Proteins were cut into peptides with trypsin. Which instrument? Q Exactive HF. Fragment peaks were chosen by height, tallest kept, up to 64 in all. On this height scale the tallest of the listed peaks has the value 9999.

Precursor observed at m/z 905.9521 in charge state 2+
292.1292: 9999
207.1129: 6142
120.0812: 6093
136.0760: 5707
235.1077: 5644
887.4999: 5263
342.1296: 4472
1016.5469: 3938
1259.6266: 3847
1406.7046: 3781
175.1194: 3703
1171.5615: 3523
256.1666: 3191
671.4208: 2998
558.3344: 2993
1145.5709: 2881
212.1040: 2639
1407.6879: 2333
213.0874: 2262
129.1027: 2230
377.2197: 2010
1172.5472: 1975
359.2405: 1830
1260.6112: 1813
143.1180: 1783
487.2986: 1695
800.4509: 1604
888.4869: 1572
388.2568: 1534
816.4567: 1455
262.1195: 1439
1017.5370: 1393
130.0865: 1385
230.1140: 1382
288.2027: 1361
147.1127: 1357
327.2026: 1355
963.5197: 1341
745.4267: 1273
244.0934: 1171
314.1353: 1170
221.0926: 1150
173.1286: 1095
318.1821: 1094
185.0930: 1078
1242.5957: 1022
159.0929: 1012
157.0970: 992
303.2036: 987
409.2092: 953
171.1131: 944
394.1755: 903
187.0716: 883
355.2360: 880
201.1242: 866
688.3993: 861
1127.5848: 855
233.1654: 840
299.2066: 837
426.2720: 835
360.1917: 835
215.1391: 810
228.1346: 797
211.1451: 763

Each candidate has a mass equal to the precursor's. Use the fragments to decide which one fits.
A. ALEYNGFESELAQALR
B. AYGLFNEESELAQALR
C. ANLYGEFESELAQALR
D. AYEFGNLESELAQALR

B

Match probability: 99%
Fragment annotation: y1 at 175.12; y2 at 288.20; y3 at 359.24; y4 at 487.30; y5 at 558.33; y6 at 671.42; y7 at 800.45; y8 at 887.50; y9 at 1016.55; y10 at 1145.57; y11 at 1259.63; y12 at 1406.70; b2 at 235.11; b3 at 292.13; y10-H2O at 1127.58; y11-NH3 at 1242.60; a2 at 207.11; int(GL-CO) at 143.12; int(GL) at 171.11; int(YG) at 221.09; int(NE) at 244.09; int(FN) at 262.12; int(GLF) at 318.18; imm. F at 120.08; imm. Y at 136.08
Looks chimeric with: GVVVAIDKDVVLVDAGLK [z=2] - y1 at 147.11; b2 at 157.10; b3 at 256.17; b4 at 355.24; y4 at 388.26; b5 at 426.27